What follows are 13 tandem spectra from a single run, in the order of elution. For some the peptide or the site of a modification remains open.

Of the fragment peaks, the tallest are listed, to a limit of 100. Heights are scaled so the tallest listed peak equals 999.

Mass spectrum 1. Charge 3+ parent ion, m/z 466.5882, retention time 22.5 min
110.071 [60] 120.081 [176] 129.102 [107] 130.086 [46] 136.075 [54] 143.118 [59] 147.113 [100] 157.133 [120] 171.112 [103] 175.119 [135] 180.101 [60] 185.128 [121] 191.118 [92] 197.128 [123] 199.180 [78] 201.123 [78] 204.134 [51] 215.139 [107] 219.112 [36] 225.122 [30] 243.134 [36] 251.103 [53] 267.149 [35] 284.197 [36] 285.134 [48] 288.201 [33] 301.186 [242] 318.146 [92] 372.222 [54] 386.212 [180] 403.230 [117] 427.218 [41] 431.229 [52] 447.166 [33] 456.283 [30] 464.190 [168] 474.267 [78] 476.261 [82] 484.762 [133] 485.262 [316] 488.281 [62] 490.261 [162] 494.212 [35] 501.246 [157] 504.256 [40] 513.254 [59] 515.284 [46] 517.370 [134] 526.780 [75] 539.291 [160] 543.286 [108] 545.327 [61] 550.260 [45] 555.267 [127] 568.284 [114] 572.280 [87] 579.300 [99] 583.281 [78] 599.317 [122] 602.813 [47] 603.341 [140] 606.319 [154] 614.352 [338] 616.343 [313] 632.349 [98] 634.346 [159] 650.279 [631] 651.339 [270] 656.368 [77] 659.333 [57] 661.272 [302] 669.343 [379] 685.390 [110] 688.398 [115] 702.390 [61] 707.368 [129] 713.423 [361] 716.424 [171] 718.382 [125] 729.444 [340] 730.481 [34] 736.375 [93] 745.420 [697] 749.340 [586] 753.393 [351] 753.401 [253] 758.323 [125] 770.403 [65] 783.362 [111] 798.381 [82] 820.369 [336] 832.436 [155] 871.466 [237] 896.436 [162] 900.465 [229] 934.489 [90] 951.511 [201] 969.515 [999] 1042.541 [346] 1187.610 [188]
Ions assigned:
- Imm-H, 110.071
- Imm-F, 120.081
- y1-H2O, 129.102
- y1-NH3, 130.086
- y1, 147.113
- a2, 215.139
- b2-H2O, 225.122
- b2, 243.134
- y4, 488.281
- b9-NH3(2+), 504.256
- y9-NH3(2+), 513.254
- y5-NH3, 599.317
- y5, 616.343
- y6-NH3, 736.375
- y6, 753.401
- y7, 900.465
- y9, 1042.541
Best match: ELIAAFHQNNIK - good, 90%
Probable second peptide in the scan: IGIM(+15.99)PGYIHTPGK, 3+, precursor 467.25. Ions: b2 171.112, y2 204.134, b3 284.197, y3 301.186, b4 431.229, y5 539.291, y9 969.515

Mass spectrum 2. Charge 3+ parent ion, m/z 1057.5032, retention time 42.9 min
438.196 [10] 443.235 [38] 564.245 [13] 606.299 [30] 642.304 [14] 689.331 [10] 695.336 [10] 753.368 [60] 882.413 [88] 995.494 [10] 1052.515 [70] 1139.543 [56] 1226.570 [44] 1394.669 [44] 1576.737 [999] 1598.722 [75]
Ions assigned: -
Best match: no peptide assigned

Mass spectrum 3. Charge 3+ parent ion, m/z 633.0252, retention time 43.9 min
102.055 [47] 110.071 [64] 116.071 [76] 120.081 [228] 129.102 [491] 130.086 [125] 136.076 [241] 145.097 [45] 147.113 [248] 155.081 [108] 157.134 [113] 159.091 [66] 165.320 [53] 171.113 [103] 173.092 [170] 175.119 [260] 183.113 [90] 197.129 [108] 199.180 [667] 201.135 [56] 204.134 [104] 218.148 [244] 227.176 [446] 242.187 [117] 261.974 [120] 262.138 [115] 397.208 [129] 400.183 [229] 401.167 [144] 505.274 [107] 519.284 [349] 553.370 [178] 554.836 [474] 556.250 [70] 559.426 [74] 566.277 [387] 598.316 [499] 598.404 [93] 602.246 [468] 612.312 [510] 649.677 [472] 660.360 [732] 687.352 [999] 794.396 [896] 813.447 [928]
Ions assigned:
- Imm-E, 102.055
- y1-H2O, 129.102
- y1-NH3, 130.086
- y1, 147.113
- a2, 199.180
- y2, 218.148
- b2, 227.176
- QAEA internal, 400.183
- AEAE internal, 401.167
- b10(2+), 554.836
- y6, 660.360
- y12(2+), 687.352
Best match: LLIALKEQQAEAEELAK - good, 90%

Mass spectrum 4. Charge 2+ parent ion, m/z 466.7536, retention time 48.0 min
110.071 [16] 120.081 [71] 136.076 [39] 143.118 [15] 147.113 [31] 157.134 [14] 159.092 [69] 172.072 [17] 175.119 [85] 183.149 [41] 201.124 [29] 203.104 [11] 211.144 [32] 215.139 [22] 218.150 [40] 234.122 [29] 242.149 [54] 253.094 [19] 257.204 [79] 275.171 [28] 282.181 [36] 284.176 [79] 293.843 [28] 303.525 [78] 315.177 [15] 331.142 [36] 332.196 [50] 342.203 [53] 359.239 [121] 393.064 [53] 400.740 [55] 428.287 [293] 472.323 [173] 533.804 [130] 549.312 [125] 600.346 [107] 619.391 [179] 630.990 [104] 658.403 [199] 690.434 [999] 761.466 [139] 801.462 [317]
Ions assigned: -
Best match: unknown

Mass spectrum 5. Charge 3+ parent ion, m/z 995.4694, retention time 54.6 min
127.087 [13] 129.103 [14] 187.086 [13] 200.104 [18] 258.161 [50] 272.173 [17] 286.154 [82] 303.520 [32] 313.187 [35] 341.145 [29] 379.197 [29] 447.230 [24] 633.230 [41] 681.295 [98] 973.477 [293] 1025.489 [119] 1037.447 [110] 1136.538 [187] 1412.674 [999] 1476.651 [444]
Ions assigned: -
Best match: unknown

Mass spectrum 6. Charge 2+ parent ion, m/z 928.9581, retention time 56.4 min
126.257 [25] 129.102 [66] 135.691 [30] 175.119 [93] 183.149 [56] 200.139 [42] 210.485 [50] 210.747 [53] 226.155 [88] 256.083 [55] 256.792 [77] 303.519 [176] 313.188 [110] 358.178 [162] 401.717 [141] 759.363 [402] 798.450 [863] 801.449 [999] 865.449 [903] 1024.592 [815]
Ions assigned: -
Best match: none found

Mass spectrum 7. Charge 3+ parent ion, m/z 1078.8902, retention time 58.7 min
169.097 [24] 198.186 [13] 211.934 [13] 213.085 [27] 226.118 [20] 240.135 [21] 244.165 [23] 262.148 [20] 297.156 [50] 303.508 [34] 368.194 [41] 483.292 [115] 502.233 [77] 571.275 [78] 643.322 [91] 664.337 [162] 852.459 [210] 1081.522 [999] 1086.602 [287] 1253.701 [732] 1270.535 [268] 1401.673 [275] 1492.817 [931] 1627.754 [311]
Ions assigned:
- PA internal, 169.097
- b2-H2O, 213.085
- PQ internal, 226.118
- AAP internal, 240.135
- y2, 244.165
- APQ internal, 297.156
- APQA internal, 368.194
- y5, 483.292
- y13, 1253.701
- b14, 1401.673
- y16, 1492.817
Best match: ETVPAFADFTPGAPQAAAPAAPAPTPAHVPAAPK - tentative, 60%

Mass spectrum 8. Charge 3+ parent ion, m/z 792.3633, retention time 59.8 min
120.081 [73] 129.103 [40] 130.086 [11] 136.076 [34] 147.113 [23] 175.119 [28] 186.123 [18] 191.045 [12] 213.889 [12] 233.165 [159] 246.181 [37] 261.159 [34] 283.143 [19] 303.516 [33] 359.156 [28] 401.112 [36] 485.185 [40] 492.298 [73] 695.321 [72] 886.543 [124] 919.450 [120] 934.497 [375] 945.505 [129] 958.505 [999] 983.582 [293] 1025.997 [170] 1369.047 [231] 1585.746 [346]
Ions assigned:
- Imm-F, 120.081
- y1-H2O, 129.103
- y1-NH3, 130.086
- Imm-Y, 136.076
- y1, 147.113
- a2, 233.165
- y2, 246.181
- b2, 261.159
- y8, 958.505
- y14-CH4SO, 1585.746
Best match: FIGNM(+15.99)FDDEM(+15.99)GKPGTFFYVK - tentative, 60%

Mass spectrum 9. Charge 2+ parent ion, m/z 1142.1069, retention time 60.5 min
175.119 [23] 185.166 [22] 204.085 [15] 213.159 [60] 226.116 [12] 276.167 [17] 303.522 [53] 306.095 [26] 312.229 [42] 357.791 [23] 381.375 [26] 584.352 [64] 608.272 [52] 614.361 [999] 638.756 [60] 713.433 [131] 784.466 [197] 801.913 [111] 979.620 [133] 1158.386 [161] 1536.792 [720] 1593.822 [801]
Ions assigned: -
Best match: not identified

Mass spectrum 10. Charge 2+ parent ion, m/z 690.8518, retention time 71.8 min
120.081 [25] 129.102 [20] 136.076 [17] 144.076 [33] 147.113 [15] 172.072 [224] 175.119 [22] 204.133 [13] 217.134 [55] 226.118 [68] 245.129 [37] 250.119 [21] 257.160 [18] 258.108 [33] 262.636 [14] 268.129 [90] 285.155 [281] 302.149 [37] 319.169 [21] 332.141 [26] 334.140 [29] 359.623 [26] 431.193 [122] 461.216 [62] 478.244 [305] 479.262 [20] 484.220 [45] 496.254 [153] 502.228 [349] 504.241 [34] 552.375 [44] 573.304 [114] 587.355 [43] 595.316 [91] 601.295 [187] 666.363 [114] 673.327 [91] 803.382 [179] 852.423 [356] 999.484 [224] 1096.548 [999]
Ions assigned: -
Best match: not identified

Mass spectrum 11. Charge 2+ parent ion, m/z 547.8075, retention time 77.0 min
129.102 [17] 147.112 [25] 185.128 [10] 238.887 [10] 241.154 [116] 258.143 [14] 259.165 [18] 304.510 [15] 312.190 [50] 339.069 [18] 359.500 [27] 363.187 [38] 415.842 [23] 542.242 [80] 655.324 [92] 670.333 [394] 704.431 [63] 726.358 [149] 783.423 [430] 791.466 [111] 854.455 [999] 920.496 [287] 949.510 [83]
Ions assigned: -
Best match: no peptide assigned

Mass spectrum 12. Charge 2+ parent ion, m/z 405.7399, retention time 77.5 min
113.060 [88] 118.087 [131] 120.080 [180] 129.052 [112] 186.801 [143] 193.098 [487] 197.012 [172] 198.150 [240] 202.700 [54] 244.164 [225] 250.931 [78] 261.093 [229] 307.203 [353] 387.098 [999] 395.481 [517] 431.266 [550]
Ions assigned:
- y2, 244.164
Best match: TPLPSAPK - speculative, 30%

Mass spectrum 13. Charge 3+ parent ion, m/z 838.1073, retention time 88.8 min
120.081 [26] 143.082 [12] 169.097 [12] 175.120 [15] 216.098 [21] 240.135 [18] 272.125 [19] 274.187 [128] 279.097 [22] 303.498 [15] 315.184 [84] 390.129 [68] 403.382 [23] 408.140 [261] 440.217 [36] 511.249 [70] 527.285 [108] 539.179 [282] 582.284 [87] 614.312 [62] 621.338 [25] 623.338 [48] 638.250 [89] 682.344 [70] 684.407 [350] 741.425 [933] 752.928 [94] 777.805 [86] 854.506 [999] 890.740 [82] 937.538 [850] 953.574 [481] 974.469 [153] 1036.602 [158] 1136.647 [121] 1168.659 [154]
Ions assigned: -
Best match: unassigned

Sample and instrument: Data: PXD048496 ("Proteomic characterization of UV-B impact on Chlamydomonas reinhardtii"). The sample was taken from Chlamydomonas reinhardtii. Experimental condition: material: cells, membrane-enriched pellet; treatment: control (UV-B blocked); time: 16 h; medium: High Salt Medium. Enzyme used for proteolysis: trypsin. Data were collected on Q Exactive HF.